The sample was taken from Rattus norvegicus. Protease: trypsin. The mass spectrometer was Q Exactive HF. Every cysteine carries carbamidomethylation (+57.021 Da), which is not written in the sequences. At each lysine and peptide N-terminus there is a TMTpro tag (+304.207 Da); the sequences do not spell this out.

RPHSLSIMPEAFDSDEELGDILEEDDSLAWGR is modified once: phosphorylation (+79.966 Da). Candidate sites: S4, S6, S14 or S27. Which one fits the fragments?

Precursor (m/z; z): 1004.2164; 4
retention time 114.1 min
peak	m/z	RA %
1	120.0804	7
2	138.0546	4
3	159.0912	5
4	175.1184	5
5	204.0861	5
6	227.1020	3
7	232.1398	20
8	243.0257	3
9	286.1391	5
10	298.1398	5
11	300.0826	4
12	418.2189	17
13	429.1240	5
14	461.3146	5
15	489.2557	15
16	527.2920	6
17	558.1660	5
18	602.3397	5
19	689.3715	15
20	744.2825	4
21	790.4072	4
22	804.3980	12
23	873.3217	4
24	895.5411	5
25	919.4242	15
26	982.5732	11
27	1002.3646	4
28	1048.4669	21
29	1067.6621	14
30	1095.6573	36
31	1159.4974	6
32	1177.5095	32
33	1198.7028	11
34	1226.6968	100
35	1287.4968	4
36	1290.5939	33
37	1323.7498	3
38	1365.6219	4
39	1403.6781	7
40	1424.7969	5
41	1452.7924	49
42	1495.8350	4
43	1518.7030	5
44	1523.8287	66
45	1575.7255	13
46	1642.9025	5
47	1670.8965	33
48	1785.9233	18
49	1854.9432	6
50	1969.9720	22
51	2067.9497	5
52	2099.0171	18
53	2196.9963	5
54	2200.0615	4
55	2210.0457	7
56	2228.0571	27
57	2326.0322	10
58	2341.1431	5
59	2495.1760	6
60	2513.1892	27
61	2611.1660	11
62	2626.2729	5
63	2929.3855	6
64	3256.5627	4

The peptide is RPHSLSIMPEAFDS[Phospho]DEELGDILEEDDSLAWGR, with the modification on S14. Take b8 at 1226.6968, b10 at 1452.7924 and b11 at 1523.8287: this evidence fits S14 and not S6. Evidence: b8 at 1226.6968, b10 at 1452.7924 and b11 at 1523.8287. Fits S14. Does not fit S4. The modification must be on S14, not on S27, to fit y9 at 1048.4669, y10 at 1177.5095 and y11 at 1290.5939.

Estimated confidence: 0.99
Assigned peaks: 120.08: immonium F, 159.09: immonium W, 175.12: y1, 227.10: internal PE, 232.14: y2, 286.14: internal LGD, 298.14: internal PEA, 418.22: y3, 461.31: b1, 489.26: y4, 602.34: y5, 689.37: y6, 804.40: y7, 895.54: b5, 919.42: y8, 982.57: b6, 1048.47: y9, 1067.66: a7, 1095.66: b7, 1159.50: y10-H2O, 1177.51: y10, 1198.70: a8, 1226.70: b8, 1290.59: y11, 1323.75: b9, 1403.68: y12, 1424.80: a10, 1452.79: b10, 1495.84: a11, 1518.70: y13, 1523.83: b11, 1575.73: y14, 1642.90: a12, 1670.90: b12, 1785.92: b13, 1854.94: b14-H3PO4, 1969.97: b15-H3PO4, 2067.95: b15, 2099.02: b16-H3PO4, 2197.00: b16, 2228.06: b17-H3PO4, 2326.03: b17, 2341.14: b18-H3PO4, 2513.19: b20-H3PO4, 2611.17: b20, 2626.27: b21-H3PO4